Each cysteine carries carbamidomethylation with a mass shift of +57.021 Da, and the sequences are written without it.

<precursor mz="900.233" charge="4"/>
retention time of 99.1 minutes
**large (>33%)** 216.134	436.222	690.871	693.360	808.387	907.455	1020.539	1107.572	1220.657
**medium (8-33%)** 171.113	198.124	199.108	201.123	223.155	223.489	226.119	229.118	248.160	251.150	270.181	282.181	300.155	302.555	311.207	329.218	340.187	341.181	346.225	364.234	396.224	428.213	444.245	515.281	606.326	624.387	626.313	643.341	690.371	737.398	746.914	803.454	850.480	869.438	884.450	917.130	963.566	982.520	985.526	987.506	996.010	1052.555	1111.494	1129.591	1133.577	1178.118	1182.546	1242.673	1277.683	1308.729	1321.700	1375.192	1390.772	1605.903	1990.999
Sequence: SKLDAQPELFIHIIPDKTNNTLSIVDSGIGMTK picked at isotope +2
Estimated probability: 99%
Runners-up: none
PTMs: none
Formula: C159H263N41O51S
Calculated monoisotopic mass: 3594.8967 Da
Intensity explained: 76%
Bond coverage: 22 of 32
Taxon: Cajanus cajan
Measured neutral mass: 3596.903 Da (M+2 peak)
Residues whose order the peaks leave open: S1-K2, P7-E8, P15-N20, G28-I29, G30-M31, T32-K33
Peak assignments:
171.113	int GI
198.124	b2-18
199.108	b2-17
201.123	int LS
216.134	b2
223.155	int IH-28
226.119	int QP
229.118	int LD
248.160	y2
251.150	int IH
300.155	int LDA
311.207	b3-18
329.218	b3
340.187	int PEL
341.181	int PDK
364.234	int IHI
428.213	int LDAQ
436.222	y4
444.245	b4
515.281	b5
606.326	y6
626.313	b6-17
643.341	b6
690.371	b12(2+)
690.871	b12(2+) isotope
693.360	y7
737.398	int PELFIH
746.914	b13(2+)
803.454	b14(2+)
808.387	y8
869.438	b8
907.455	y9
982.520	b9
996.010	y19(2+)
1020.539	y10
1052.555	y20(2+)
1107.572	y11
1129.591	b10
1220.657	y12
1242.673	b11
1321.700	y13
1605.903	b14
1990.999	y19

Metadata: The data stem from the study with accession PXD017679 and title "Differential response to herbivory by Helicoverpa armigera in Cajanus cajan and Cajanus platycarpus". Species sampled: Cajanus cajan. Sample details: material: leaf. Protease for the digest: trypsin. The spectra were recorded on Q Exactive HF.